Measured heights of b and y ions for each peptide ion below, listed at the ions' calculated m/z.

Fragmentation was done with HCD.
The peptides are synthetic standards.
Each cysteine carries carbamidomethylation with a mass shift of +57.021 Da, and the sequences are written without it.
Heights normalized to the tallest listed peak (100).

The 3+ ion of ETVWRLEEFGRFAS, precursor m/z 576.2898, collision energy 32
1055.516;4(y9) 942.432;6(y8) 813.389;19(y7) 799.410;11(y13²⁺) 748.886;54(y12²⁺)
699.352;100(y11²⁺) 684.346;28(y6) 606.312;39(y10²⁺) 537.278;23(y5) 480.257;1(y4)
342.677;3(y6²⁺) 269.143;4(y5²⁺) 231.098;5(b2) 177.087;2(y2) 106.050;4(y1)

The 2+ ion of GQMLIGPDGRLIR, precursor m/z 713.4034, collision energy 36
1251.688;7(b12) 1138.604;4(b11) 1109.679;1(y10) 1025.520;4(b10) 996.595;6(y9)
883.511;16(y8) 826.489;4(y7) 684.893;2(y12²⁺) 620.863;14(y11²⁺) 614.410;38(y5)
555.343;12(y10²⁺) 543.296;4(b5) 498.801;12(y9²⁺) 442.259;17(y8²⁺) 430.212;26(b4)
413.748;4(y7²⁺) 401.287;5(y3) 317.128;85(b3) 288.203;5(y2) 186.087;100(b2)
175.119;43(y1)

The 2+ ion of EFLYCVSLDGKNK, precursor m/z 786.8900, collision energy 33
1296.662;12(y11) 1183.578;44(y10) 1020.514;56(y9) 860.484;37(y8) 761.415;58(y7)
722.369;2(y12²⁺) 713.296;2(b5) 674.383;13(y6) 648.834;7(y11²⁺) 592.292;13(y10²⁺)
561.299;20(y5) 553.266;3(b4) 510.761;8(y9²⁺) 446.272;41(y4) 390.202;31(b3)
389.251;6(y3) 277.118;100(b2) 261.156;21(y2) 147.113;6(y1)